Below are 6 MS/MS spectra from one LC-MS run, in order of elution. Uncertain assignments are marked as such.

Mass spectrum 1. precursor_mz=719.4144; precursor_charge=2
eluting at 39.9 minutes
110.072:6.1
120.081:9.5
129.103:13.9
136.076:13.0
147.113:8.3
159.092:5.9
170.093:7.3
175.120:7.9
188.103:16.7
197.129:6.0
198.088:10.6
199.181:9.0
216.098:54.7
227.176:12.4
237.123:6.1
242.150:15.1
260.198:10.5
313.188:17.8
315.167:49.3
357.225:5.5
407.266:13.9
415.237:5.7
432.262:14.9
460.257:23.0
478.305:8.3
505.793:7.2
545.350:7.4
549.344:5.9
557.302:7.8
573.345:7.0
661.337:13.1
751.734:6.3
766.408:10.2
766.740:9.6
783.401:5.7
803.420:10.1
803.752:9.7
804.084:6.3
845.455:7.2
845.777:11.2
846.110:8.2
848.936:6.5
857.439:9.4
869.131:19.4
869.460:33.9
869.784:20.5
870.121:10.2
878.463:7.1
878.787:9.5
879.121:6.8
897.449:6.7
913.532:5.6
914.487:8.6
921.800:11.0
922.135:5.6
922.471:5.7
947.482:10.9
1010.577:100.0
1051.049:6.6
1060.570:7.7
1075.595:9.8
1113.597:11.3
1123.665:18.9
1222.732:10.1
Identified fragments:
175.120	y1
913.532	y8
1010.577	y9
505.793	y9++
1123.665	y10
1222.732	y11
216.098	b2
315.167	b3
198.088	b2-H2O
188.103	a2
313.188	internal IQA
Candidates:
1. (cam)-SAVLPANLIQAQR: 35%

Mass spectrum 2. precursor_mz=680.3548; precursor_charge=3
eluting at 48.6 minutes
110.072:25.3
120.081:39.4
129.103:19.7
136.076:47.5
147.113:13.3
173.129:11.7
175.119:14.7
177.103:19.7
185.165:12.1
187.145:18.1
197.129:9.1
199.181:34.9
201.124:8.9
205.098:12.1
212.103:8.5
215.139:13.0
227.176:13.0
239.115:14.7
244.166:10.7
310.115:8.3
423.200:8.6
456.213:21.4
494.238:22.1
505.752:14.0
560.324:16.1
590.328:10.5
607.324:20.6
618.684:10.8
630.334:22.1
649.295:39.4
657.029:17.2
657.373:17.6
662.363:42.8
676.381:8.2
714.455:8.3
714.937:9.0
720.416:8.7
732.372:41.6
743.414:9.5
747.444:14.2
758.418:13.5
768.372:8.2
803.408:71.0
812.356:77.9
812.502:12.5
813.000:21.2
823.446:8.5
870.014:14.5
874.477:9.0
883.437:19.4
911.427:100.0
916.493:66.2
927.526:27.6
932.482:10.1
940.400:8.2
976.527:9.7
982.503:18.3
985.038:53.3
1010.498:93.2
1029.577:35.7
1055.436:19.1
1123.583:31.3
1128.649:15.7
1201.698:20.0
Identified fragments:
147.113	y1
560.324	y4
732.372	y6
803.408	y7
916.493	y8
1029.577	y9
1128.649	y10
649.295	b5
812.356	b6
911.427	b7
456.213	b7++
1010.498	b8
505.752	b8++
1123.583	b9
129.103	y1-H2O
883.437	a7
982.503	a8
199.181	internal IL-CO
227.176	internal IL
310.115	internal GDH
423.200	internal GDHI
110.072	imm H
136.076	imm Y
Candidates:
1. RYD(me)AEYVVILAGDHIYK: 45%
2. RYDAE(me)YVVILAGDHIYK: 20%
3. R(me)YDAEYVVILAGDHIYK: 20%

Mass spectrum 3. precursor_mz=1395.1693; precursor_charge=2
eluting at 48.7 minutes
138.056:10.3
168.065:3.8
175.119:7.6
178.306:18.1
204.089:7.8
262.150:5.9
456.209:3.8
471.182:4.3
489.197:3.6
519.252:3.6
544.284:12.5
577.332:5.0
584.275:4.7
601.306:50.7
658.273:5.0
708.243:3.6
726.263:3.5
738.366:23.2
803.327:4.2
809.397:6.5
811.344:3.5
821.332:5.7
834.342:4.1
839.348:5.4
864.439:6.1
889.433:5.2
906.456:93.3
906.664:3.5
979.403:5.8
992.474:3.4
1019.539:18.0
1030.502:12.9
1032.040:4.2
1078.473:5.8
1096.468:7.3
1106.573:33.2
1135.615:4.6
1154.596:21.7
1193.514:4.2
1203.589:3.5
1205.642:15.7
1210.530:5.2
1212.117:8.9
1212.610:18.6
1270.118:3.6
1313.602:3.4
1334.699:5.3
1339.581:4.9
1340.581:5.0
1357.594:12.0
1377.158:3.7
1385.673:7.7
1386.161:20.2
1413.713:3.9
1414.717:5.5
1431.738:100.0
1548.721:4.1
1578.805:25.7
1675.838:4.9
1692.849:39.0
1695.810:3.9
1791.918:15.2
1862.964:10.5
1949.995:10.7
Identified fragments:
175.119	y1
262.150	y2
544.284	y5
601.306	y6
738.366	y7
809.397	y8
906.456	y9
1019.539	y10
1106.573	y11
1205.642	y12
1334.699	y13
1431.738	y14
1578.805	y15
1692.849	y16
1791.918	y17
1862.964	y18
1949.995	y19
1032.040	y20++
1154.596	y23++
1212.117	y24++
726.263	b7
839.348	b8
1210.530	b12
1357.594	b13
584.275	y6-NH3
889.433	y9-NH3
1413.713	y14-H2O
1414.717	y14-NH3
1675.838	y16-NH3
1203.589	y24-NH3++
708.243	b7-H2O
821.332	b8-H2O
979.403	b10-H2O
1078.473	b11-H2O
1339.581	b13-H2O
1340.581	b13-NH3
811.344	a8
1385.673	precursor-H2O++
1386.161	precursor-NH3++
1212.610	y24++ isotope
Candidates:
1. YSDN(deam)GSTLSAVNFPEVSLPAHGPNASR picked at isotope +1: 90%

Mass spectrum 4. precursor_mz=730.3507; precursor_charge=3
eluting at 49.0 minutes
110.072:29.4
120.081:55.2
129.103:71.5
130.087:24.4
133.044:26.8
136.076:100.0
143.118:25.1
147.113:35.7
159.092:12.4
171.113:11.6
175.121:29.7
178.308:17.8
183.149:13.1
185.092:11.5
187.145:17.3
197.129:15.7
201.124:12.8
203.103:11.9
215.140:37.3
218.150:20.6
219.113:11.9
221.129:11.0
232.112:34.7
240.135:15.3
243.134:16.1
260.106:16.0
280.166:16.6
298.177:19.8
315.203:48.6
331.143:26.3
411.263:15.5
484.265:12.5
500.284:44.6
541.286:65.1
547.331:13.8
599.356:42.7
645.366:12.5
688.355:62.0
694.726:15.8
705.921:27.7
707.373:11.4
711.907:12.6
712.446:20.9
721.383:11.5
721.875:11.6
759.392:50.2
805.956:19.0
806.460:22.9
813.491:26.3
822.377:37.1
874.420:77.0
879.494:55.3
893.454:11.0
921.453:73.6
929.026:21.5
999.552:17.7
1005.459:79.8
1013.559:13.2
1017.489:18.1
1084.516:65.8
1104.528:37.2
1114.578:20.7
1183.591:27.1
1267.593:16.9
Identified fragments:
175.121	y1
484.265	y4
541.286	y5
688.355	y6
759.392	y7
874.420	y8
1005.459	y9
1104.528	y10
1267.593	y11
547.331	b5
822.377	b7
921.453	b8
1084.516	b9
1183.591	b10
893.454	a8
219.113	internal AF
110.072	imm H
120.081	imm F
133.044	imm C(cam)
136.076	imm Y
Candidates:
1. KYAALC(cam)DVYVMDAFGTAHR picked at isotope +1: 99%

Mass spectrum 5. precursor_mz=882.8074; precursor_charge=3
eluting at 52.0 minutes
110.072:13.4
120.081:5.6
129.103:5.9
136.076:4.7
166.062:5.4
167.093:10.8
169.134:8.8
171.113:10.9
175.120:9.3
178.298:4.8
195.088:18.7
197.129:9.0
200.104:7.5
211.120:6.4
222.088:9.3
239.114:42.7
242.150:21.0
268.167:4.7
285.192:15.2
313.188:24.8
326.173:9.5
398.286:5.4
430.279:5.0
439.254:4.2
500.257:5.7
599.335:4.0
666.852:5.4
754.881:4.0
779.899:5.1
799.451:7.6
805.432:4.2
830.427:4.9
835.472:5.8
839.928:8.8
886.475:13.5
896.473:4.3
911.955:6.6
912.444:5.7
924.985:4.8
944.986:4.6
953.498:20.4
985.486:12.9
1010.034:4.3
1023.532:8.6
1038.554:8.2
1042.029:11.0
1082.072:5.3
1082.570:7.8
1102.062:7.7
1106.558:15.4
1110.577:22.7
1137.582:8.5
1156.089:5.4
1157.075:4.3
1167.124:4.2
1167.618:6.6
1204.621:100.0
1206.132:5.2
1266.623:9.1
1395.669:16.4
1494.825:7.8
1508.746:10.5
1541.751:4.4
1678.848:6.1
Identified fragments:
175.120	y1
500.257	y5
599.335	y6
799.451	y8
886.475	y9
1023.532	y10
1137.582	y11
1266.623	y12
1395.669	y13
1508.746	y14
754.881	y14++
1678.848	y16
839.928	y16++
896.473	y17++
924.985	y18++
953.498	y19++
1010.034	y20++
1038.554	y21++
1082.072	y22++
1110.577	y23++
1167.124	y24++
171.113	b2
242.150	b3
313.188	b4
944.986	y19-NH3++
1102.062	y23-NH3++
285.192	a4
200.104	internal GAA
110.072	imm H
1082.570	y22++ isotope
1167.618	y24++ isotope
Candidates:
1. IGAAIGSGIGGLGLIEENHSSLVNGGPR picked at isotope +1: 99%

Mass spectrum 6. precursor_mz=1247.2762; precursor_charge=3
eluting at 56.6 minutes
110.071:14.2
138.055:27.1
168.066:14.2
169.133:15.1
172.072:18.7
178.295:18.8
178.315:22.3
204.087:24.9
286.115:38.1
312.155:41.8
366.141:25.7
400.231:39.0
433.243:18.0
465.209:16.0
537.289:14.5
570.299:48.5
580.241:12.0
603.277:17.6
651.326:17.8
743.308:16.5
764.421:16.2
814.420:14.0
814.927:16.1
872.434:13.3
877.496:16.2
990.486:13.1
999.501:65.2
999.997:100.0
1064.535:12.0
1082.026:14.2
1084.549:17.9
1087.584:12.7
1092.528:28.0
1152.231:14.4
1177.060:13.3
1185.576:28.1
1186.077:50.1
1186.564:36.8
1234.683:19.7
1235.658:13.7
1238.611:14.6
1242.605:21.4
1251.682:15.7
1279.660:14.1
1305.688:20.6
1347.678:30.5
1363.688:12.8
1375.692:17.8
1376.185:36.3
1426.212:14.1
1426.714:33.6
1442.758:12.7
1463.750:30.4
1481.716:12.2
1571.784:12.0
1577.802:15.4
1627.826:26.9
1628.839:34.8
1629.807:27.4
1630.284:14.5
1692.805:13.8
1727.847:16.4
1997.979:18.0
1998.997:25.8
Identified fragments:
433.243	y4
570.299	y5
1087.584	y9
1305.688	y11
1442.758	y12
1627.826	y14
814.420	y14++
1997.979	y18
999.501	y18++
1092.528	y20++
1185.576	y21++
1375.692	y25++
1426.212	y26++
1571.784	y28++
172.072	b2
286.115	b3
990.486	y18-H2O++
1177.060	y21-NH3++
1481.716	y27-NH3++
366.141	b4-NH3
465.209	b5-NH3
580.241	b6-NH3
743.308	b7-NH3
312.155	internal PVD
603.277	internal PVDYQ
110.071	imm H
814.927	y14++ isotope
999.997	y18++ isotope
1186.077	y21++ isotope
1376.185	y25++ isotope
1426.714	y26++ isotope
1628.839	y14 isotope
1998.997	y18 isotope
Candidates:
1. NGNPVDYQTGPIIWGEPGTN(deam)GQHAFYQLIHQGTK picked at isotope +1: 90%

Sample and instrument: Protein digestion was performed with trypsin. Mass spectrometer Orbitrap Fusion Lumos, fragmentation HCD.